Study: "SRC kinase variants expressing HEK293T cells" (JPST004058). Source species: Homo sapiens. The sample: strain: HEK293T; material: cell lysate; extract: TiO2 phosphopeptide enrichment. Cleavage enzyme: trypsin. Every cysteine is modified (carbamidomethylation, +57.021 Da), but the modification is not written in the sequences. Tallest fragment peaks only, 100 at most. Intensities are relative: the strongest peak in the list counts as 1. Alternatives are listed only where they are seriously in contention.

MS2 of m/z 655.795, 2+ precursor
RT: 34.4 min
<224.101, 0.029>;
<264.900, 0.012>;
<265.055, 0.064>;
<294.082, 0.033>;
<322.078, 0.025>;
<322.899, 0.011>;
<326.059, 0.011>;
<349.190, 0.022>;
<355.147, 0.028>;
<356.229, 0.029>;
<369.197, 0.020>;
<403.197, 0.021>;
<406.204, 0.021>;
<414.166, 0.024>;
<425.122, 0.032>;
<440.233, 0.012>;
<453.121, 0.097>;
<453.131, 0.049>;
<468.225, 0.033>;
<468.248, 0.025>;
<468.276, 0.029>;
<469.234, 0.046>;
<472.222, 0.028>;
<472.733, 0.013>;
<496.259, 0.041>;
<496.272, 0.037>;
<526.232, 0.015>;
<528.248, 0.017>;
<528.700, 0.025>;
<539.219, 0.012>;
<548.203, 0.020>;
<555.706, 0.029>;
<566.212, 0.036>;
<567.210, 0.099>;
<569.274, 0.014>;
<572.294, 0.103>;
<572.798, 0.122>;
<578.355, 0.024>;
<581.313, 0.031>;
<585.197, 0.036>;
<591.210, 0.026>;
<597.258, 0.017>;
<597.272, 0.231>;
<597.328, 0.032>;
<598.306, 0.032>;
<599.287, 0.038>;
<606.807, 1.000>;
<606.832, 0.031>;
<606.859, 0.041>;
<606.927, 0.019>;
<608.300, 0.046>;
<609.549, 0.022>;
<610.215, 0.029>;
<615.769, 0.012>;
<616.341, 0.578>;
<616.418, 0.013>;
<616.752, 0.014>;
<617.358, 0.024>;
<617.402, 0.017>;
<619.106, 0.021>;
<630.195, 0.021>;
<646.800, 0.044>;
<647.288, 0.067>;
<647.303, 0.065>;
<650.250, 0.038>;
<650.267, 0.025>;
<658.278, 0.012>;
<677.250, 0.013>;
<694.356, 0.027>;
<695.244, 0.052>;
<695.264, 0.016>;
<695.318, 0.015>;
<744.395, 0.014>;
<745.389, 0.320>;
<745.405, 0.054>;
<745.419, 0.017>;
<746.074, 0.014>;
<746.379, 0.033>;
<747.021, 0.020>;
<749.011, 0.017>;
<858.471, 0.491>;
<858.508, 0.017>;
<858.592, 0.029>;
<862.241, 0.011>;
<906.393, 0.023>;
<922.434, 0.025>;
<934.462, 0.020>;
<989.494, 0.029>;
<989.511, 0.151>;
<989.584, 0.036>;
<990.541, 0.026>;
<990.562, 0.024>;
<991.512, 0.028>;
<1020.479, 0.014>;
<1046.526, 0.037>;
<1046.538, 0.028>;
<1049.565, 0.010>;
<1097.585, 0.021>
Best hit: S[Phospho]PGMLEPLGSSR (prob. 0.99)
PTMs: phosphorylation on S1
Formula: C51H88N15O21PS
Calculated monoisotopic mass: 1309.5738 Da
Intensity explained: 67%
Bonds covered: 7 of 11
From protein: Serine/arginine repetitive matrix protein 2 (SRRM2, Q9UQ35)
Location: 2132-2143
Neutral mass: 1309.575 Da
Labelled peaks:
224.10  b3-H3PO4
265.06  b2
294.08  a3
322.08  b3
355.15  b4-H3PO4
406.20  y4
425.12  a4
453.12  b4
468.23  b5-H3PO4
528.25  internal PGMLE
548.20  b5-H2O
566.21  b5
572.29  y11 2+
572.80  y11 2+ iso1
597.27  b6-H3PO4
606.81  precursor-H3PO4 2+
616.34  y6
646.80  precursor-H2O 2+
647.29  precursor-NH3 2+
647.30  precursor-H2O 2+ iso1
677.25  b6-H2O
695.24  b6
745.39  y7
858.47  y8
989.51  y9
1046.53  y10